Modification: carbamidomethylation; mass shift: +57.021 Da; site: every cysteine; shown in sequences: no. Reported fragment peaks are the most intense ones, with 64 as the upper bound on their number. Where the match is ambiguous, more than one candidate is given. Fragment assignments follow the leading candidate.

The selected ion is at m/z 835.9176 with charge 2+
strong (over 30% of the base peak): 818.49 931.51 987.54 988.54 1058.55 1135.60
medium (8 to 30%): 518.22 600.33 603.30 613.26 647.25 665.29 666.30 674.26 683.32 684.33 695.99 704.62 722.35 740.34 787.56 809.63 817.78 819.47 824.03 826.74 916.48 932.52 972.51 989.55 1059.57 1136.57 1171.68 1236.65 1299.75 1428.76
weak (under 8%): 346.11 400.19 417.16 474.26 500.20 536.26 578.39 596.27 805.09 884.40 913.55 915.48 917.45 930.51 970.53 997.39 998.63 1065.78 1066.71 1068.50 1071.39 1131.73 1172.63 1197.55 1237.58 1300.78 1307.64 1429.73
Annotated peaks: 474.26 is y4+, 603.30 is y5+ +E, 674.26 is y6+ +A, 787.56 is y7+ +L, 916.48 is y8+ +E, 987.54 is y9+ +A, 1058.55 is y10+ +A, 1171.68 is y11+ +L, 1299.75 is y12+ +Q, 1428.76 is y13+ +E, 500.20 is b4+, 613.26 is b5+ +L, 684.33 is b6+ +A, 884.40 is b8+ +AE, 997.39 is b9+ +L, 1068.50 is b10+ +A, 1197.55 is b11+ +E, 970.53 is y9-NH3+, 596.27 is b5-NH3+, 826.74 is prec-H2O++, 917.45 is y8+ isotope, 1059.57 is y10+ isotope, 1172.63 is y11+ isotope, 1300.78 is y12+ isotope, 1429.73 is y13+ isotope
Matches:
#1 NQEQLAAELAEFTAK(+8) | 90%
Calculated mass: 1669.8403 Da
Matched intensity: 33%
From protein: Radixin (RDX, P35241)
Position in protein: 413-427
Neutral mass: 1669.821 Da
Order taken from the database: N1-Q2, F12-K15

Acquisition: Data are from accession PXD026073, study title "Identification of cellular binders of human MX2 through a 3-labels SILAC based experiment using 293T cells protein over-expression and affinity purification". Derived from Homo sapiens. Sample details: strain: 293T; material: cell lysate; extract: streptavidin affinity purification. The enzyme used for digestion was trypsin. Analysis was carried out on LTQ Orbitrap Velos. Fragment tolerance: 0.5 m/z.